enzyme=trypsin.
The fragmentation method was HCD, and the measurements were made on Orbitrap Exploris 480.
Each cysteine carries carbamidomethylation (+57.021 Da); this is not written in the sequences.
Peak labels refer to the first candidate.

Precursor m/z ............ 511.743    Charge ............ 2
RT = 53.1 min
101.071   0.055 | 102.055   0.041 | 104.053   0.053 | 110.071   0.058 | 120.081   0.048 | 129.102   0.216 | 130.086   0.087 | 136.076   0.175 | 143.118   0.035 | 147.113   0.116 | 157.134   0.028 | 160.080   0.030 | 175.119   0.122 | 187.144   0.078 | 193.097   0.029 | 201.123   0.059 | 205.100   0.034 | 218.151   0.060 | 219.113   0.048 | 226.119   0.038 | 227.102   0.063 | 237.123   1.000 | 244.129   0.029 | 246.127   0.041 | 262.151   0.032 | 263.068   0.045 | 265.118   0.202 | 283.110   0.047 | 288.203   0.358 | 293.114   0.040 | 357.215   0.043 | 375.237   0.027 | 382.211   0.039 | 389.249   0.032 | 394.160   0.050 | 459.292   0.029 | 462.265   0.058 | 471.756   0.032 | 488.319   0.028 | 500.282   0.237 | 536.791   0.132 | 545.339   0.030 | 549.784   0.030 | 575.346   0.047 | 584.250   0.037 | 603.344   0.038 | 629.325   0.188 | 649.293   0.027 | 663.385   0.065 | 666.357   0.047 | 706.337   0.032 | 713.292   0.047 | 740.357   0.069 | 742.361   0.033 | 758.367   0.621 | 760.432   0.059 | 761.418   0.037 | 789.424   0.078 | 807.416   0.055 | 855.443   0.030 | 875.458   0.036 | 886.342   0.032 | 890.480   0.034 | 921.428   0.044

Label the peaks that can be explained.
- y1 +R, 175.119
- y2 +L, 288.203
- y4 +PD, 500.282
- y5 +E, 629.325
- y6 +E, 758.367
- y7 +Y, 921.428
- b2 +TY, 265.118
- b3 +E, 394.160
- y6-H2O, 740.357
- a2, 237.123
- int. EP, 227.102
- int. YE, 293.114
- imm. E, 102.055
- imm. Y, 136.076

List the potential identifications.
TYEEPDLR, secure, 99%

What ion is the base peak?
m/z 237.123 = a2; the first 2 residues (TY), charge 1+, minus CO.

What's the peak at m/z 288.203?
m/z 288.203 is assigned as y2, that is, the last 2 residues (LR), charge 1+.